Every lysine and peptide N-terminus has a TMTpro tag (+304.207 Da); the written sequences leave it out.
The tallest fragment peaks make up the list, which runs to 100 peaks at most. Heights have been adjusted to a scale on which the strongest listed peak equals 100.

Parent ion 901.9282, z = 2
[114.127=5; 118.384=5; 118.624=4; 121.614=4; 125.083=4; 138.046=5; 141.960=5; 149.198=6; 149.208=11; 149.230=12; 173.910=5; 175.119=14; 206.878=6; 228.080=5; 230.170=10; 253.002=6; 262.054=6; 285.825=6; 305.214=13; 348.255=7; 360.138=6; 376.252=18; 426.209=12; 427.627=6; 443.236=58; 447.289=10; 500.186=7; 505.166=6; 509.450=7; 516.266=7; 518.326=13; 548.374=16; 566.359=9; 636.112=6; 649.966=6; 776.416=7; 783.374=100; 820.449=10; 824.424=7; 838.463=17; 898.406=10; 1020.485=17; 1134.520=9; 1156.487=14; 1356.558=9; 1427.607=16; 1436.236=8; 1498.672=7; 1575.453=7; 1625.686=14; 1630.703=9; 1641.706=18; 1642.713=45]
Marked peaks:
- 175.119: y1
- 305.214: whole tag
- 348.255: a1
- 376.252: b1
- 426.209: y4-NH3
- 443.236: y4
- 447.289: b2
- 518.326: b3
- 776.416: b5
- 783.374: y8
- 898.406: y9
- 1020.485: b7
- 1134.520: b9
- 1156.487: y11
- 1356.558: y13
- 1427.607: y14
Best match: AAAEEEDGGPEGPNR
Certainty: very strong, 99%
Chemical formula: C67[13C]7H116N20[15N]2O30 | Calculated mass: 1801.8403 Da | Precursor error: +0.8 ppm | Intensity explained: 50% | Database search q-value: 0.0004 | Neutral mass: 1801.842 Da

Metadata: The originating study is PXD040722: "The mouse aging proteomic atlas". organism=Mus musculus. Sample details: strain: C57BL/6J; genotype: wild type; mixed in run: ages 6, 15, 24 and 30 months. Digestion protease: trypsin. The experiment used Orbitrap Fusion Lumos as its mass spectrometer.